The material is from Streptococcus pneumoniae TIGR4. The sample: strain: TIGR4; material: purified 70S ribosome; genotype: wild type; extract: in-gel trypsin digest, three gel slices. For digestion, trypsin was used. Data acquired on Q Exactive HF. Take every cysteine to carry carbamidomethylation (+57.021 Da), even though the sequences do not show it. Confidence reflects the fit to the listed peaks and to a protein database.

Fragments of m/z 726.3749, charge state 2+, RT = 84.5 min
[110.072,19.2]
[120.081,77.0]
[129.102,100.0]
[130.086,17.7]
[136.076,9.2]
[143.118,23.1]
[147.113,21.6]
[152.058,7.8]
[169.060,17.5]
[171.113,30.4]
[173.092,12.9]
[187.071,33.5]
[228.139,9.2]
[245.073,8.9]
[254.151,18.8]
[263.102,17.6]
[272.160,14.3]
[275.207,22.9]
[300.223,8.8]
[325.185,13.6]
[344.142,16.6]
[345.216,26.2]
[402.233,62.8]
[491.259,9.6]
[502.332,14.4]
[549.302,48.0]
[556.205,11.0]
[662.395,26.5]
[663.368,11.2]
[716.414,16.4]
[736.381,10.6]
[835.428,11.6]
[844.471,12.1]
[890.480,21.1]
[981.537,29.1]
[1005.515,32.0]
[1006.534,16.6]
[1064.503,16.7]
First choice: EGLFDEVIFGPTK [99%]
Formula: C68H102N14O21
Theoretical neutral mass: 1450.7344 Da
Mass error: +0.6 ppm
Share of listed intensity explained: 64%
Bonds covered: 7 of 12
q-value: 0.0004
Protein: DNA-directed RNA polymerase subunit beta' (rpoC, Q97NQ8)
Protein's organism: Streptococcus pneumoniae
Order not fixed by the main ion series: E1-G2, L3-F4, D5-V7, P11-T12
Peak annotations: immonium F at 120.081, y1-H2O+ at 129.102, y1-NH3+ at 130.086, internal GL-CO at 143.118, y1+ at 147.113, b2-H2O+ at 169.060, internal GL at 171.113, b2+ at 187.071, internal FD at 263.102, a3+ at 272.160, internal DEV at 344.142, y3+ at 345.216, y4+ at 402.233, y5+ at 549.302, y6+ at 662.395, y9+ at 1005.515